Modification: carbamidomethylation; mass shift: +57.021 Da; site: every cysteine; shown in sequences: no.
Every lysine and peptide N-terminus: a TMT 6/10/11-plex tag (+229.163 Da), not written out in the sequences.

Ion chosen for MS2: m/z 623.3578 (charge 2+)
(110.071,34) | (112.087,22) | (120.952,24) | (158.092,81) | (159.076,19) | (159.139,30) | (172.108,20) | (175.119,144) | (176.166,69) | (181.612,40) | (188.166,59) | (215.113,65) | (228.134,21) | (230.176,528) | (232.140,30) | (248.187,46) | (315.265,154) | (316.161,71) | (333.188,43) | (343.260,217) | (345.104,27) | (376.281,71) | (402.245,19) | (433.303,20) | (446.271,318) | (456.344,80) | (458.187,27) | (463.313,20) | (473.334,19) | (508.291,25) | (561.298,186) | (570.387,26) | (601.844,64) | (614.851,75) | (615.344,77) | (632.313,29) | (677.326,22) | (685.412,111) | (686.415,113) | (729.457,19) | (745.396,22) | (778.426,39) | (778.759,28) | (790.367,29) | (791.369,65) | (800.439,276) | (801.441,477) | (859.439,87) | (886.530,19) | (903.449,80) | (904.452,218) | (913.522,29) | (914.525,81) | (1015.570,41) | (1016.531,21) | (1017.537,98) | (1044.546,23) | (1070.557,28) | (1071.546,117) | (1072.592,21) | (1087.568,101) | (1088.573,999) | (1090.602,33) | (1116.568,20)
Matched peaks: y1+ +R = 175.119, y2+ +G = 232.140, y3+ +T = 333.188, y4+ +I = 446.271, y5+ +D = 561.298, y7+ +ND = 790.367, y8+ +I = 903.449, b1+ +I = 343.260, b2+ +I = 456.344, b3+ +N = 570.387, b4+ +D = 685.412, b5+ +D = 800.439, b6+ +I = 913.522, y1-NH3+ = 158.092, y2-NH3+ = 215.113, y3-NH3+ = 316.161, a1+ = 315.265, int(NDD) = 345.104, int(INDD) = 458.187, immonium R-NH3 = 112.087
Matches:
- IINDDITGR (99%)
Mods: only the fixed ones; Bonds covered: 8 of 8; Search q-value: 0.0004; Species: Escherichia coli; Observed mass: 1244.701 Da

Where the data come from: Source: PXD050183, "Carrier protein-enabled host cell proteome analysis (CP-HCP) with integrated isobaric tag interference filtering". The sample originates from Escherichia coli. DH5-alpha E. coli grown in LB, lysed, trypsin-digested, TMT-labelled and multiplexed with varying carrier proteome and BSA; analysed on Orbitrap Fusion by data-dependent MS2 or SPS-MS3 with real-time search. Experimental condition: strain: DH5-alpha; material: cell lysate digest; medium: LB broth. The protease here was trypsin. Precursors were fragmented using HCD; instrument: Orbitrap Fusion.